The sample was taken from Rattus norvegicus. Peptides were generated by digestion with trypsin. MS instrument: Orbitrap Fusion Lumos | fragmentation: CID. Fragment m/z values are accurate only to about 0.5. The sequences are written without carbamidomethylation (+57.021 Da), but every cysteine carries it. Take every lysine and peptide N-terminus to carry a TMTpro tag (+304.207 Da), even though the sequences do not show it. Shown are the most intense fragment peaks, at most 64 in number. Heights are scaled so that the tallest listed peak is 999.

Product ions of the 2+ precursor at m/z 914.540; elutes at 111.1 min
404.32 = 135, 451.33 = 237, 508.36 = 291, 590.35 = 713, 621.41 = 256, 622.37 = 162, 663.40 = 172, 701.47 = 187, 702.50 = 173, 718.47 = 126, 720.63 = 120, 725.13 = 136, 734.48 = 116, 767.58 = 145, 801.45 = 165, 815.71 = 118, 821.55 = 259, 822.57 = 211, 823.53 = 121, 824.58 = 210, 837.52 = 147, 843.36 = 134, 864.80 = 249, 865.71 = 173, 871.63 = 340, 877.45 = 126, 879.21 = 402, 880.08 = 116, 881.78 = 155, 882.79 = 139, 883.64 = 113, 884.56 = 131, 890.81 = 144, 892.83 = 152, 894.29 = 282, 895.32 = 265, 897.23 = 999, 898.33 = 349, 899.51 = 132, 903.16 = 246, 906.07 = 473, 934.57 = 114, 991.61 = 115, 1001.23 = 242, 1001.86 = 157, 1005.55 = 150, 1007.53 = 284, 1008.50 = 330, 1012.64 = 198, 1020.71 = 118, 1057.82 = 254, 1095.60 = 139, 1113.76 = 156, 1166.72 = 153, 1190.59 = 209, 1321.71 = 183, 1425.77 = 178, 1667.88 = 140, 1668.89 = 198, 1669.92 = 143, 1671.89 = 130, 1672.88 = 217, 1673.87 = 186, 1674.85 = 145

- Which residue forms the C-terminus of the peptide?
  It is lysine (K).

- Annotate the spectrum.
  451.33: y_1 | 508.36: y_2 | 621.41: y_3 | 734.48: y_4 | 821.55: y_5 | 934.57: y_6 | 1005.55: y_7 | 404.32: b_1 | 663.40: b_4 | 1007.53: b_7

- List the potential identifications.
  VGMACAISILGK (firm)

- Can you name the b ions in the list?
  b1, b4 and b7.

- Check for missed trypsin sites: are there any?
  No.

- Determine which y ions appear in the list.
  y1, y2, y3, y4, y5, y6 and y7.